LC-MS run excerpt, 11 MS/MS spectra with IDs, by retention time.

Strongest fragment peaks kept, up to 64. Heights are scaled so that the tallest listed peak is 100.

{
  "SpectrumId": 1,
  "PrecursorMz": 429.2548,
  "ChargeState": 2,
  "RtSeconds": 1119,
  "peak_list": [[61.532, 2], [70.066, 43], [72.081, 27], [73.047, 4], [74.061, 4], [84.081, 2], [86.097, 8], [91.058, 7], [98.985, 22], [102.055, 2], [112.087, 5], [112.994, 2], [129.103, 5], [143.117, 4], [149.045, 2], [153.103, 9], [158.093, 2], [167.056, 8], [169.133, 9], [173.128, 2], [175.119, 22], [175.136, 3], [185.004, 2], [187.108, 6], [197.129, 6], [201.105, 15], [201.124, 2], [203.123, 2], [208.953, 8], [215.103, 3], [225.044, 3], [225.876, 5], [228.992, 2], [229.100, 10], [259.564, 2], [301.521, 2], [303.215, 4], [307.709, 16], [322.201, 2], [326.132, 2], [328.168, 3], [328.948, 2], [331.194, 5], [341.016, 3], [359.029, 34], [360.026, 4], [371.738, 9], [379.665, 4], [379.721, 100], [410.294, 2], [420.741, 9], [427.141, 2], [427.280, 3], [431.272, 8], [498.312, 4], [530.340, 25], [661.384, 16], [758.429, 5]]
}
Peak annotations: 175.12 [y1+], 303.22 [y2+], 431.27 [y3+], 530.34 [y4+], 661.38 [y5+], 331.19 [y5++], 758.43 [y6+], 379.72 [y6++], 197.13 [b2+], 328.17 [b3+], 158.09 [y1-NH3+], 169.13 [a2+], 420.74 [p-NH3++], 201.11 [int(PM-CO)], 229.10 [int(PM)], 70.07 [imm. P], 72.08 [imm. V], 84.08 [imm. K-NH3], 112.09 [imm. R-NH3]
Matches:
- VPMVQKR - near certain
Modifications: none
Elemental formula: C37H68N12O9S
Cleavages seen: 6 of 6
Source protein: Pyruvate kinase (pyk, A0ABY6IF33)
Precursor neutral mass: 856.495 Da
Residues the ladder does not order: none

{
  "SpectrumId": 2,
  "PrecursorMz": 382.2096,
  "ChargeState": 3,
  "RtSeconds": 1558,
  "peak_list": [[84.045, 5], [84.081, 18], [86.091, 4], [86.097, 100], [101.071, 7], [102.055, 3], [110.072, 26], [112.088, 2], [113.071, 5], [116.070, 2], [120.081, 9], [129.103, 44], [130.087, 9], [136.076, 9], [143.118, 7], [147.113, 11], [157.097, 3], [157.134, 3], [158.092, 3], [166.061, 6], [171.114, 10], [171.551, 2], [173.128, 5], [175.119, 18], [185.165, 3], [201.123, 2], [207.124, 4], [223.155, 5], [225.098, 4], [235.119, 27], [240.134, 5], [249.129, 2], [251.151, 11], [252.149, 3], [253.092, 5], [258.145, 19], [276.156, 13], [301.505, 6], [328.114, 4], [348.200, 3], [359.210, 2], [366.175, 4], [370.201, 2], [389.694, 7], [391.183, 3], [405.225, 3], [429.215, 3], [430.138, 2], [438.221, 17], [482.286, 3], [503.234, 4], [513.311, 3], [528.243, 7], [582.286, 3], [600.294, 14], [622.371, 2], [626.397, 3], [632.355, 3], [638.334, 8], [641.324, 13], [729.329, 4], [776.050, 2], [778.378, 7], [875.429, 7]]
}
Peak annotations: 147.11 [y1+], 276.16 [y2+], 391.18 [y3+], 528.24 [y4+], 641.32 [y5+], 778.38 [y6+], 389.69 [y6++], 875.43 [y7+], 438.22 [y7++], 171.11 [b2+], 129.10 [y1-H2O+], 130.09 [y1-NH3+], 258.15 [y2-H2O+], 429.22 [y7-H2O++], 143.12 [a2+], 157.10 [int(GV)], 207.12 [int(PH-CO)], 223.16 [int(HL-CO)], 225.10 [int(HD-CO)], 235.12 [int(PH)], 251.15 [int(HL)], 253.09 [int(HD)], 348.20 [int(PHL)], 366.18 [int(LHD)], 503.23 [int(HLHD)], 729.33 [int(PHLHDE)], 84.05 [imm. E-H2O], 84.08 [imm. K-NH3], 86.10 [imm. L/I], 102.06 [imm. E], 110.07 [imm. H]
Matches:
- IGVPHLHDEK - near certain
Modifications: none
Elemental formula: C51H81N15O15
Cleavages seen: 8 of 9
Precursor neutral mass: 1143.607 Da
Residues the ladder does not order: I1-G2

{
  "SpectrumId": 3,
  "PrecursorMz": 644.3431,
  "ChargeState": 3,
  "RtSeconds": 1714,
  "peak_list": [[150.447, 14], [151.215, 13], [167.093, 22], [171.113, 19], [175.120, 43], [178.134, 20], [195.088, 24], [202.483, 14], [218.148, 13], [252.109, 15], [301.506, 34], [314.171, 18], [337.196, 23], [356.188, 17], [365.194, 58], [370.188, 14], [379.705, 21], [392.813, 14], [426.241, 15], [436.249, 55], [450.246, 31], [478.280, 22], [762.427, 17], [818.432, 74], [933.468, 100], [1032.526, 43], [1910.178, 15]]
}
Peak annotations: 175.12 [y1+], 818.43 [y8+], 933.47 [y9+], 1032.53 [y10+], 171.11 [b2+], 365.19 [b4+], 478.28 [b5+], 762.43 [b8+], 450.25 [b9++], 337.20 [a4+], 167.09 [int(GH-CO)], 195.09 [int(GH)], 252.11 [int(GGH)]
Matches:
- LGGHIVQGHVDGTGTVVER - very likely
Modifications: none
Elemental formula: C82H135N27O27
Cleavages seen: 8 of 18
Precursor neutral mass: 1930.007 Da
Residues the ladder does not order: L1-G2, G3-H4, V6-G8, G12-E18

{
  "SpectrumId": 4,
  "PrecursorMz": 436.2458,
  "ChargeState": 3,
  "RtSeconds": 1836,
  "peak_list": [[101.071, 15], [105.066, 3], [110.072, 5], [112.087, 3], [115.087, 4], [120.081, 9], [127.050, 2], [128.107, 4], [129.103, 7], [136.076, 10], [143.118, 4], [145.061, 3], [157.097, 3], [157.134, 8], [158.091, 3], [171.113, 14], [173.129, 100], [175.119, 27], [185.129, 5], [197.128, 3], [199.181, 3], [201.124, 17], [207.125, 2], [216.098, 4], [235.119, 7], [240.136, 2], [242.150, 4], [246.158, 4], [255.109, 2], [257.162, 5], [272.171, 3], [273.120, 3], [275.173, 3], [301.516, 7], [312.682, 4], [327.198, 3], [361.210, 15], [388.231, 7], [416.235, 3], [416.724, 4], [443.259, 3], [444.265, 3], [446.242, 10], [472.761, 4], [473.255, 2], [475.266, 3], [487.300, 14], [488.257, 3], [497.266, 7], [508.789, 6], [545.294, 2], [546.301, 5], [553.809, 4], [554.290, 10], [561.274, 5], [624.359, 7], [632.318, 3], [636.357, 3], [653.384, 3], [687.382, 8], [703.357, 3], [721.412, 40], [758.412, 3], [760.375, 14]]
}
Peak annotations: 175.12 [y1+], 388.23 [y3+], 487.30 [y4+], 624.36 [y5+], 312.68 [y5++], 721.41 [y6+], 361.21 [y6++], 497.27 [y9++], 553.81 [y10++], 201.12 [b2+], 158.09 [y1-NH3+], 416.72 [y7-NH3++], 488.26 [y9-H2O++], 545.29 [y10-NH3++], 173.13 [a2+], 127.05 [int(GS-H2O)], 145.06 [int(GS)], 207.13 [int(PH-CO)], 216.10 [int(SQ)], 235.12 [int(PH)], 255.11 [int(GSQ-H2O)], 273.12 [int(GSQ)], 101.07 [imm. Q], 110.07 [imm. H], 112.09 [imm. R-NH3]
Matches:
- SLLGSQPHVVNR - near certain
Modifications: none
Elemental formula: C56H95N19O17
Cleavages seen: 7 of 11
Precursor neutral mass: 1305.716 Da
Residues the ladder does not order: S1-L2, G4-Q6, V10-N11
Probably mixed in: IGAAWEAR/2 at m/z 437.23, with 171.11 [b2+], 242.15 [b3+], 246.16 [y2+], 632.32 [y5+], 703.36 [y6+], 760.38 [y7+]

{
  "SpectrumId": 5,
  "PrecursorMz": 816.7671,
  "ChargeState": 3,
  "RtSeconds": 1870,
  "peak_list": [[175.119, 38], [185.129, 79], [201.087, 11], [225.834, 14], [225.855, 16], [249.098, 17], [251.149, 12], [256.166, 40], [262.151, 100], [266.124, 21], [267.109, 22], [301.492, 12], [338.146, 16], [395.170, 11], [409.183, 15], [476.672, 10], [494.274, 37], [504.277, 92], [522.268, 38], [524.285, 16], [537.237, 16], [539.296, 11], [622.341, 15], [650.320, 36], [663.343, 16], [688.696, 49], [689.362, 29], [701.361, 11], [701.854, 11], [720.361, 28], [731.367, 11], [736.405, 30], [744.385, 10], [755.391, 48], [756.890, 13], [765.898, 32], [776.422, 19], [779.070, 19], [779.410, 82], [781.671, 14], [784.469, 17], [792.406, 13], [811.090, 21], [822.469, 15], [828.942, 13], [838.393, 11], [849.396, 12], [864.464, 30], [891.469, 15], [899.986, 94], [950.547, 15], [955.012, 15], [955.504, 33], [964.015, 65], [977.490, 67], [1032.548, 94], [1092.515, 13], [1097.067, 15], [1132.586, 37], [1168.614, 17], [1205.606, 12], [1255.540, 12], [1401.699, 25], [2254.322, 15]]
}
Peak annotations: 175.12 [y1+], 262.15 [y2+], 504.28 [y4+], 720.36 [y6+], 849.40 [y7+], 977.49 [y8+], 1092.52 [y9+], 1205.61 [y10+], 701.36 [y12++], 779.41 [y13++], 828.94 [y14++], 864.46 [y15++], 899.99 [y16++], 964.02 [y17++], 1032.55 [y18++], 1097.07 [y19++], 1132.59 [y20++], 755.39 [y20+++], 779.07 [y21+++], 185.13 [b2+], 256.17 [b3+], 522.27 [b5+], 650.32 [b6+], 792.41 [b8+], 891.47 [b9+], 524.29 [b10++], 622.34 [b12++], 736.41 [b14++], 955.01 [y17-H2O++], 955.50 [y17-NH3++], 494.27 [a5+], 811.09 [p-NH3+++], 201.09 [int(AE)], 249.10 [int(EH-H2O)], 266.12 [int(HQ)], 267.11 [int(EH)], 338.15 [int(AEH)], 395.17 [int(EHQ)], 409.18 [int(AAEH)]
Matches:
- IAAEHQAAVRPVLDKETDLESR - near certain
Modifications: none
Elemental formula: C104H174N32O36
Cleavages seen: 18 of 21
Source protein: TetR family transcriptional regulator (OGH68_22545, A0ABY6IB83)
Precursor neutral mass: 2447.279 Da
Residues the ladder does not order: P11-V12, T17-D18, L19-E20

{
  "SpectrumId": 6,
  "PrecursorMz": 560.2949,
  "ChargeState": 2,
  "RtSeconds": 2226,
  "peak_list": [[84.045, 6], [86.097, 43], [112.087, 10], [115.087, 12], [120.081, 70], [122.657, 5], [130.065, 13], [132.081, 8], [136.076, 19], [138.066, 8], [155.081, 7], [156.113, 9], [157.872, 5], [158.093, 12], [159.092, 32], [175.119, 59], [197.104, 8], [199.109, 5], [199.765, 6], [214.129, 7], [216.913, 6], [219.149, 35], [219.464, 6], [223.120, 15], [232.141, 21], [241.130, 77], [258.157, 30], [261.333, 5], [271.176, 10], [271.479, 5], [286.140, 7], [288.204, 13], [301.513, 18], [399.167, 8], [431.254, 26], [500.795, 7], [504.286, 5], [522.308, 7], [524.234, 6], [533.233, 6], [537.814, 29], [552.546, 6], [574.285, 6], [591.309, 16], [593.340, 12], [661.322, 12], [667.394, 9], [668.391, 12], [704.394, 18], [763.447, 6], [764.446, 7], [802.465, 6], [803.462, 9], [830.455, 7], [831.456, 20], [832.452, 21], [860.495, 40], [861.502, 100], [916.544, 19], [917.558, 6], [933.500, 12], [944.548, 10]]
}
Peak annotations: 175.12 [y1+], 288.20 [y2+], 591.31 [y5+], 704.39 [y6+], 832.45 [y7+], 933.50 [y8+], 158.09 [y1-NH3+], 271.18 [y2-NH3+], 574.29 [y5-NH3+], 399.17 [b3-NH3+], 84.05 [imm. E-H2O], 86.10 [imm. L/I], 112.09 [imm. R-NH3], 159.09 [imm. W]
Matches:
- WTQLSSEIR - near certain
Modifications: none
Elemental formula: C49H78N14O16
Cleavages seen: 6 of 8
Source protein: Adenosylhomocysteinase (ahcY, A0ABY6I9L0)
Precursor neutral mass: 1118.575 Da
Residues the ladder does not order: S5-E7
Probably mixed in: TRPGLAAYLR/2 at m/z 559.33, with 258.16 [b2+], 593.34 [y5+], 667.39 [b7+], 763.45 [y7+], 830.46 [b8+], 860.50 [y8+]

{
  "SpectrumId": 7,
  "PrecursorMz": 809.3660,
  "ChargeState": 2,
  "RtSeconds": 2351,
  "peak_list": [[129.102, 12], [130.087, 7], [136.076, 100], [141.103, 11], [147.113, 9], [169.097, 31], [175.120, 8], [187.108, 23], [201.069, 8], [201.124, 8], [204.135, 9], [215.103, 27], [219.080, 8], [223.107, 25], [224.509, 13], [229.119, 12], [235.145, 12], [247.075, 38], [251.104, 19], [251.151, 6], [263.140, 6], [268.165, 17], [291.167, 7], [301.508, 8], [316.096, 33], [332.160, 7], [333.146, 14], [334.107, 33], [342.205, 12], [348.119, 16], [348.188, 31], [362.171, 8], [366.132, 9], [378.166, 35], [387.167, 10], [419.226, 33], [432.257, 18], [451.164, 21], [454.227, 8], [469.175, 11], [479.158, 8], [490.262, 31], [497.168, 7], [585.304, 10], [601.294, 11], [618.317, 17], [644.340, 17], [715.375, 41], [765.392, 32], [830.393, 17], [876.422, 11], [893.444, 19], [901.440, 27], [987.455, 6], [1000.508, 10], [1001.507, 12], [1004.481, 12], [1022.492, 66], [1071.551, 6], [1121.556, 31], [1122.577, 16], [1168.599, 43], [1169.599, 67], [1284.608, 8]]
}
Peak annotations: 147.11 [y1+], 291.17 [y3+], 348.19 [y4+], 419.23 [y5+], 490.26 [y6+], 618.32 [y7+], 765.39 [y8+], 893.44 [y9+], 1022.49 [y10+], 1121.56 [y11+], 1284.61 [y12+], 247.08 [b2+], 334.11 [b3+], 497.17 [b4+], 129.10 [y1-H2O+], 130.09 [y1-NH3+], 601.29 [y7-NH3+], 876.42 [y9-NH3+], 1004.48 [y10-H2O+], 316.10 [b3-H2O+], 479.16 [b4-H2O+], 219.08 [a2+], 469.18 [a4+], 201.12 [int(VE-CO)], 223.11 [int(SY-CO)], 229.12 [int(VE)], 235.15 [int(YV-CO)], 251.10 [int(SY)], 263.14 [int(YV)], 348.12 [int(DSY-H2O)], 366.13 [int(DSY)], 136.08 [imm. Y]
Matches:
- MDSYVEQFQAAGGSK - near certain
Modifications: none
Elemental formula: C69H104N18O25S
Cleavages seen: 12 of 14
Source protein: Fumarate hydratase class I (OGH68_23660, A0ABY6IAZ1)
Precursor neutral mass: 1616.717 Da
Residues the ladder does not order: M1-D2, G13-S14

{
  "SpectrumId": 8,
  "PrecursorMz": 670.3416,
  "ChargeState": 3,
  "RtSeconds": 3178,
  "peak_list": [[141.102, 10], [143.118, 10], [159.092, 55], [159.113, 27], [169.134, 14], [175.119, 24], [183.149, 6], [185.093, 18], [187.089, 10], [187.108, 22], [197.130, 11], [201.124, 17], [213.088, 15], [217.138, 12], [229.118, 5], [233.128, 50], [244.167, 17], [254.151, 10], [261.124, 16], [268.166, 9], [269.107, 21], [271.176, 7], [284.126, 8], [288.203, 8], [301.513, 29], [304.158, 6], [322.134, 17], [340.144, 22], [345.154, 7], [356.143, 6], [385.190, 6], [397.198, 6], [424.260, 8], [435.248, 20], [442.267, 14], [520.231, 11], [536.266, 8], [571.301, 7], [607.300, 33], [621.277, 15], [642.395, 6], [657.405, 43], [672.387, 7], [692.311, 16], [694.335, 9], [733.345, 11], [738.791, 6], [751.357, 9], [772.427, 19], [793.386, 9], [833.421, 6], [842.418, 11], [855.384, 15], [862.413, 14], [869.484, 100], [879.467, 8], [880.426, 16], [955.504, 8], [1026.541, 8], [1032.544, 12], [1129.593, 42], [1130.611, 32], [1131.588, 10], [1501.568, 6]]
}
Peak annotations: 175.12 [y1+], 288.20 [y2+], 657.41 [y6+], 772.43 [y7+], 869.48 [y8+], 435.25 [y8++], 1032.54 [y9+], 1129.59 [y10+], 269.11 [b2+], 340.14 [b3+], 536.27 [b5+], 607.30 [b6+], 304.16 [b6++], 793.39 [b7+], 397.20 [b7++], 880.43 [b8+], 271.18 [y2-NH3+], 322.13 [b3-H2O+], 862.41 [b8-H2O+], 169.13 [int(PV-CO)], 185.09 [int(SP)], 197.13 [int(PV)], 213.09 [int(PD)], 233.13 [int(PY-CO)], 261.12 [int(PY)], 268.17 [int(APV)], 284.13 [int(PDA)], 345.15 [int(AWS)], 159.09 [imm. W]
Matches:
- HMAPVAWSPYPDAAQVLR - near certain
Modifications: none
Elemental formula: C92H137N25O24S
Cleavages seen: 12 of 17
Precursor neutral mass: 2008.003 Da
Residues the ladder does not order: H1-M2, P4-V5, A13-V16

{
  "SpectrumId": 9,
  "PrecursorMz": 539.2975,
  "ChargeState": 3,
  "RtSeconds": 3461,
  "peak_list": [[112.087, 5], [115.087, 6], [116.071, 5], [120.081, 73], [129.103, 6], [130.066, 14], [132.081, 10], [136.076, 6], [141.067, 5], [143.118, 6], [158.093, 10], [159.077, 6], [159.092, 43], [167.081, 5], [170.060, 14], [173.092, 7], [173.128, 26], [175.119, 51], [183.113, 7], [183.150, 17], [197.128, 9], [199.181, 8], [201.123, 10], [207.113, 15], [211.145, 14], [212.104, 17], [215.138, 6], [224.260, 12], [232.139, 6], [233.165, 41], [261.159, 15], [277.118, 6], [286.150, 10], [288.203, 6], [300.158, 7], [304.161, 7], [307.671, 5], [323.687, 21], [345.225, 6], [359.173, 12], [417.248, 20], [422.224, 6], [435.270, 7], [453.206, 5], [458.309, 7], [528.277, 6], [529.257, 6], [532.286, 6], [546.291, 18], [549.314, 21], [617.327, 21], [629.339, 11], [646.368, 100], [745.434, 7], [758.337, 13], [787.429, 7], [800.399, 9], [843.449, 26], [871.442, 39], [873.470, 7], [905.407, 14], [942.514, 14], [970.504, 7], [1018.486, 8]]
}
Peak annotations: 175.12 [y1+], 288.20 [y2+], 435.27 [y3+], 549.31 [y4+], 646.37 [y5+], 323.69 [y5++], 745.43 [y6+], 529.26 [b4+], 800.40 [b7+], 871.44 [b8+], 970.50 [b9+], 158.09 [y1-NH3+], 532.29 [y4-NH3+], 629.34 [y5-NH3+], 159.08 [a2+], 843.45 [a8+], 942.51 [a9+], 197.13 [int(VP)], 212.10 [int(PN)], 215.14 [int(LT)], 233.17 [int(FL-CO)], 261.16 [int(FL)], 359.17 [int(PNF)], 112.09 [imm. R-NH3], 120.08 [imm. F], 159.09 [imm. W]
Matches:
- ADRWLTGAVPNFLR - near certain
Modifications: none
Elemental formula: C74H114N22O19
Cleavages seen: 8 of 13
Precursor neutral mass: 1614.871 Da
Residues the ladder does not order: A1-W4, L5-G7

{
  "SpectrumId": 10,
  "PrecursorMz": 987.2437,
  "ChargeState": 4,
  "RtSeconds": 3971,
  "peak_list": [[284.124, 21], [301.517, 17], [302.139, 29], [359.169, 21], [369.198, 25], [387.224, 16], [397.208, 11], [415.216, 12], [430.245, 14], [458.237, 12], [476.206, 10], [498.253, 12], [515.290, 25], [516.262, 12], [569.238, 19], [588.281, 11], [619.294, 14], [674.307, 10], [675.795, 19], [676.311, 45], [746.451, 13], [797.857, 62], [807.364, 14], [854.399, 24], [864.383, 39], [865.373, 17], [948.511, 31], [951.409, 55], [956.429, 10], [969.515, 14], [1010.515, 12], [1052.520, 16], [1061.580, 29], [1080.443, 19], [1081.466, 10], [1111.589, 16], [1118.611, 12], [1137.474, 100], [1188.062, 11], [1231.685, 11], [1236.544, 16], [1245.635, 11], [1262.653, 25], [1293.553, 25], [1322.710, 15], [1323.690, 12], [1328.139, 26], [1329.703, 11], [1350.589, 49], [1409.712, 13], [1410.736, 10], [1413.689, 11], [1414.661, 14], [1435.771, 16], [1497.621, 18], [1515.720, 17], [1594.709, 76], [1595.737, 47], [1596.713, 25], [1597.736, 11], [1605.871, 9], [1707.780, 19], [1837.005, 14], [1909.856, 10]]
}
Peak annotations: 369.20 [y3+], 619.29 [y5+], 676.31 [y6+], 807.36 [y7+], 864.38 [y8+], 951.41 [y9+], 476.21 [y9++], 1080.44 [y10+], 1137.47 [y11+], 569.24 [y11++], 1236.54 [y12+], 1293.55 [y13+], 1350.59 [y14+], 675.80 [y14++], 1594.71 [y16+], 797.86 [y16++], 1707.78 [y17+], 854.40 [y17++], 1909.86 [y19+], 1328.14 [y26++], 1010.52 [y30+++], 415.22 [b4+], 516.26 [b5+], 397.21 [b4-H2O+], 498.25 [b5-H2O+], 387.22 [a4+], 359.17 [int(PFGG)], 458.24 [int(PFGGV)]
Matches:
- LTAETSSGGLGFGLPLAHLTISDLPFGGVGESGMGSYHGR - very likely
Modifications: none
Elemental formula: C174H269N47O56S
Cleavages seen: 18 of 39
Precursor neutral mass: 3944.946 Da
Residues the ladder does not order: L1-E4, S6-L10, G11-L14, P15-I21, S22-D23, P25-F26, S36-Y37, H38-R40

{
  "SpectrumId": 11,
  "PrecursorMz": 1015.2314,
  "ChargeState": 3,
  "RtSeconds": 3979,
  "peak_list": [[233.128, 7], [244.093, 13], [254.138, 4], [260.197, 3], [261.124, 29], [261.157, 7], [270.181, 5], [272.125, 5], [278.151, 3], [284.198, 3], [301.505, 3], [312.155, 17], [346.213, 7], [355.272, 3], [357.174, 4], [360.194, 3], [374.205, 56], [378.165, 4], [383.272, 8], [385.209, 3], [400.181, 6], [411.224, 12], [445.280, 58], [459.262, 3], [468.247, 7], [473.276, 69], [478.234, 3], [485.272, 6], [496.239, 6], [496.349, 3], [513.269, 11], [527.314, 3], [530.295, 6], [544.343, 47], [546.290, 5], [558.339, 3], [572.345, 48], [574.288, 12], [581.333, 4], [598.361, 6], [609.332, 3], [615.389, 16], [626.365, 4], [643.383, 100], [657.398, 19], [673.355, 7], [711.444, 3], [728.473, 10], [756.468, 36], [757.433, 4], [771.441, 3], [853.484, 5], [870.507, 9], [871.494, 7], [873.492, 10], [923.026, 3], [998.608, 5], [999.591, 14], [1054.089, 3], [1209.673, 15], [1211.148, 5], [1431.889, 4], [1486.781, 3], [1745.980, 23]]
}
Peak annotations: 260.20 [y2+], 1431.89 [y13+], 1745.98 [y16+], 873.49 [y16++], 923.03 [y17++], 1054.09 [y19++], 1209.67 [y22++], 272.13 [b3+], 400.18 [b4+], 513.27 [b5+], 355.27 [y3-H2O+], 496.24 [b5-NH3+], 609.33 [b6-NH3+], 485.27 [a5+]
Matches:
- GVDQIIPVDVYVPGC[Carbamidomethyl]PPRPEALLQGILK - very likely
Modifications: carbamidomethylation on C15
Elemental formula: C139H227N35O39S
Cleavages seen: 9 of 27
Source protein: NADH-quinone oxidoreductase subunit B (nuoB, A0ABY6I9T5)
Precursor neutral mass: 3042.672 Da
Residues the ladder does not order: G1-D3, P7-D9, V10-Y11, P13-C15, P16-I26, L27-K28

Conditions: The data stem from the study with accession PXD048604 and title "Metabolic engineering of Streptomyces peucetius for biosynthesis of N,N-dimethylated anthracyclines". Species of origin: Streptomyces peucetius subsp. caesius. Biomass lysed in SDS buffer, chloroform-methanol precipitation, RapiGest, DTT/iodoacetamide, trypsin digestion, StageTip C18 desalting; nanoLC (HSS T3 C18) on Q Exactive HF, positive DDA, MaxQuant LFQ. The enzyme used for digestion was trypsin. MS/MS on Q Exactive HF, fragmentation by HCD.